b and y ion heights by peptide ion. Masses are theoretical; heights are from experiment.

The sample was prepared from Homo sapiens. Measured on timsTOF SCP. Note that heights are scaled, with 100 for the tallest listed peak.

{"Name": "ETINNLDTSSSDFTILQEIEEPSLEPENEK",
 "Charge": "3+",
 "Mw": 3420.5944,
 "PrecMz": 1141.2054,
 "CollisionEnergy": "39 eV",
 "peak_list": [[521.756,75,"y9 2+"],[572.267,39,"b5"],[616.294,100,"y5"],[685.352,34,"b6"],[745.336,39,"y6"],[771.862,92,"y13 2+"],[800.378,5,"b7"],[835.891,28,"y14 2+"],[892.433,54,"y15 2+"],[901.426,49,"b8"],[1042.505,31,"y9"],[1413.674,33,"y12"]]}

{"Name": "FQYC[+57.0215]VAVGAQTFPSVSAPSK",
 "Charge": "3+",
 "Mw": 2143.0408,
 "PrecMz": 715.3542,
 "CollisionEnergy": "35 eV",
 "peak_list": [[276.134,73,"b2"],[331.198,71,"y3"],[386.714,70,"y8 2+"],[402.235,57,"y4"],[439.198,37,"b3"],[460.248,65,"y9 2+"],[489.267,88,"y5"],[510.772,87,"y10 2+"],[588.335,52,"y6"],[599.228,66,"b4"],[675.367,56,"y7"],[698.297,100,"b5"],[769.334,38,"b6"],[772.420,88,"y8"],[773.417,59,"y16 2+"],[868.402,27,"b7"],[919.488,52,"y9"],[925.424,5,"b8"],[996.461,6,"b9"],[1020.536,38,"y10"],[1124.519,45,"b10"]]}

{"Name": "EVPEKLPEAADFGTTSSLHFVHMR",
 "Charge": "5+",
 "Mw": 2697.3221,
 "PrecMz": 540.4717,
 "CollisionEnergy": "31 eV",
 "peak_list": [[306.159,38,"y2"],[397.226,31,"b7 2+"],[413.711,48,"y6 2+"],[443.218,69,"y3"],[470.253,32,"y7 2+"],[513.769,98,"y8 2+"],[542.287,47,"y4"],[557.285,55,"y9 2+"],[607.809,100,"y10 2+"],[658.332,40,"y11 2+"],[686.843,59,"y12 2+"],[689.355,42,"y5"],[696.393,49,"b6"],[817.891,43,"y14 2+"],[826.414,57,"y6"],[880.423,5,"b17 2+"],[939.498,34,"y7"],[1026.530,34,"y8"],[1113.562,19,"y9"]]}

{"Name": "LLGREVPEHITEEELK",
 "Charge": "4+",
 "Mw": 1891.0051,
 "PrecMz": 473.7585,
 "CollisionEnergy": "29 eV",
 "peak_list": [[389.239,69,"y3"],[516.285,83,"b9 2+"],[518.282,100,"y4"],[647.325,57,"y5"],[668.409,42,"b6"],[748.372,21,"y6"],[816.915,80,"b14 2+"],[861.456,49,"y7"],[894.504,56,"b8"]]}

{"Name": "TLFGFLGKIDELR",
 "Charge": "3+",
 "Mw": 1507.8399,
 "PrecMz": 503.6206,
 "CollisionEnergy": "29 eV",
 "peak_list": [[288.203,40,"y2"],[387.229,100,"y6 2+"],[415.740,91,"y7 2+"],[417.246,93,"y3"],[532.273,88,"y4"],[574.327,73,"y10 2+"],[645.357,68,"y5"],[647.861,53,"y11 2+"],[773.452,65,"y6"],[830.473,73,"y7"],[943.557,89,"y8"]]}

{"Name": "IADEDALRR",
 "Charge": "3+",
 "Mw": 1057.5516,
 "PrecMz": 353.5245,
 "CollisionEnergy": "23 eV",
 "peak_list": [[258.174,97,"y4 2+"],[380.209,92,"y6 2+"],[437.723,36,"y7 2+"],[473.241,100,"y8 2+"],[515.341,50,"y4"],[615.262,72,"b6"]]}

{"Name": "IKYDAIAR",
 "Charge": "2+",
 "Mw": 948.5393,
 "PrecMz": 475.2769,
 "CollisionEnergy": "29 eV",
 "peak_list": [[246.156,30,"y2"],[359.240,30,"y3"],[405.250,17,"b3"],[430.277,97,"y4"],[520.277,33,"b4"],[545.304,71,"y5"],[591.314,25,"b5"],[708.367,100,"y6"],[836.462,69,"y7"]]}

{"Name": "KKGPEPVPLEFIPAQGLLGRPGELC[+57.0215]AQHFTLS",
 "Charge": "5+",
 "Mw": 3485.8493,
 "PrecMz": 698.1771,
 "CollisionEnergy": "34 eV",
 "peak_list": [[368.721,14,"b7 2+"],[538.311,83,"b10 2+"],[540.314,25,"b5"],[604.309,41,"y5"],[611.845,100,"b11 2+"],[668.387,57,"b12 2+"],[736.435,21,"b7"],[786.883,46,"y14 2+"],[843.425,87,"y15 2+"],[928.478,99,"y17 2+"],[1028.026,35,"y19 2+"],[1075.615,30,"b10"],[1076.552,50,"y20 2+"],[1335.767,37,"b12"]]}

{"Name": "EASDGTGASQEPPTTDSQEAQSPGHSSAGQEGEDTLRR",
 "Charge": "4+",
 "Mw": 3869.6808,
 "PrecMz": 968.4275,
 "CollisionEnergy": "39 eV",
 "peak_list": [[423.725,100,"y7 2+"],[561.215,99,"b6"],[689.274,62,"b8"],[771.866,99,"y14 2+"],[776.306,58,"b9"],[892.420,90,"y17 2+"],[956.449,41,"y18 2+"],[991.967,16,"y19 2+"],[1033.407,45,"b11"],[1371.121,82,"y26 2+"]]}